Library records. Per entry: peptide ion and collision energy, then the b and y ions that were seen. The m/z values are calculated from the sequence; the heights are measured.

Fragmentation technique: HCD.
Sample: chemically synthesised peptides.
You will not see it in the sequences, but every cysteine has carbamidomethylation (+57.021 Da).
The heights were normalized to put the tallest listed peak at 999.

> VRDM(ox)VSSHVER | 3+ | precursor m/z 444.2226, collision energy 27
175.119	220 (y1)
256.177	40 (b2)
259.623	150 (b4(2+))
270.648	739 (y4(2+))
304.162	300 (y2)
309.157	40 (b5(2+))
314.164	310 (y5(2+))
352.673	210 (b6(2+))
357.680	220 (y6(2+))
371.204	160 (b3)
396.189	20 (b7(2+))
403.230	999 (y3)
407.214	40 (y7(2+))
464.719	280 (b8(2+))
480.732	80 (y8(2+))
514.253	70 (b9(2+))
518.239	390 (b4)
538.245	80 (y9(2+))
540.289	519 (y4)
578.774	70 (b10(2+))
616.296	130 (y10(2+))
617.308	250 (b5)
627.321	559 (y5)
704.340	130 (b6)
714.353	370 (y6)
791.372	250 (b7)
813.421	20 (y7)
928.431	20 (b8)

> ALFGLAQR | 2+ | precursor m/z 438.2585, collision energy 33
175.119	200 (y1)
185.128	210 (b2)
303.178	60 (y2)
346.198	30 (y6(2+))
374.215	270 (y3)
389.218	30 (b4)
487.299	240 (y4)
544.320	929 (y5)
573.340	20 (b6)
691.389	999 (y6)

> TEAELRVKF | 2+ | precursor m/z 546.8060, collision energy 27
166.086	100 (y1)
231.098	949 (b2)
294.181	100 (y2)
302.135	175 (b3)
393.250	50 (y3)
431.177	100 (b4)
431.761	300 (y7(2+))
464.267	225 (b8(2+))
496.282	150 (y8(2+))
549.351	125 (y4)
662.435	250 (y5)
700.362	75 (b6)
791.477	225 (y6)
799.431	150 (b7)
862.515	999 (y7)
927.526	75 (b8)
991.557	50 (y8)